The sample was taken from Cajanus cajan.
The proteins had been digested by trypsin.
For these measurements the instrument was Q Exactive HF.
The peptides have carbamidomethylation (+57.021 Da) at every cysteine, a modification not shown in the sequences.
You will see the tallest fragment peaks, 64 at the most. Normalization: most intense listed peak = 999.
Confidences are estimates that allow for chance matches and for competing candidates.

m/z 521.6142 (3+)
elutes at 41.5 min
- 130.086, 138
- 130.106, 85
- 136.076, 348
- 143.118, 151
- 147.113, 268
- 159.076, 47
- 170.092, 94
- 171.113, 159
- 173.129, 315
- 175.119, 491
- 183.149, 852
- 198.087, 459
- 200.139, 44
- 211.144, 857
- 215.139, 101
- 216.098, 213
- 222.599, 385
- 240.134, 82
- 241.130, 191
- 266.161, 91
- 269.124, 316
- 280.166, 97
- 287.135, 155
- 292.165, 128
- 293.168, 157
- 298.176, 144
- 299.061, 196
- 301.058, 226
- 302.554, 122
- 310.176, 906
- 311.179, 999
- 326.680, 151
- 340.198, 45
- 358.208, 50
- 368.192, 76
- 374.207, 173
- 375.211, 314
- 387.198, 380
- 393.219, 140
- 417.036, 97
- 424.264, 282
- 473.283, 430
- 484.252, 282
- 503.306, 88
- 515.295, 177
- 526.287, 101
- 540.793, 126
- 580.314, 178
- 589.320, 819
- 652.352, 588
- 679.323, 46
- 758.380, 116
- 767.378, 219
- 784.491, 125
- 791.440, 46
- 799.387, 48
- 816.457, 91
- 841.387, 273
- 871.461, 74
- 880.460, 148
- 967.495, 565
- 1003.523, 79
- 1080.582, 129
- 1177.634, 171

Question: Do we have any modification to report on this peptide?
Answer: Nope.

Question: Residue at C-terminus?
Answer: R (arginine).

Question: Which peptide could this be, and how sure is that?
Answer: AGSAVPLSIDHKPDR, 99%

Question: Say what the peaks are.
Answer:
  175.119 y1
  198.087 b3-H2O
  216.098 b3
  269.124 b4-H2O
  280.166 internal PLS-H2O
  287.135 b4
  298.176 internal PLS
  326.680 y5++
  368.192 b5-H2O
  387.198 y3
  484.252 y8++
  515.295 y4
  526.287 internal PLSID
  540.793 y9++
  580.314 b12-NH3++
  589.320 y10++
  652.352 y5
  767.378 y6
  880.460 y7
  967.495 y8
  1080.582 y9
  1177.634 y10

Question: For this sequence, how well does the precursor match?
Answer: Expected m/z 521.6144; deviation -0.3 ppm.

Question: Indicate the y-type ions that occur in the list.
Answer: y1, y3, y4, y5, y6, y7, y8, y9 and y10.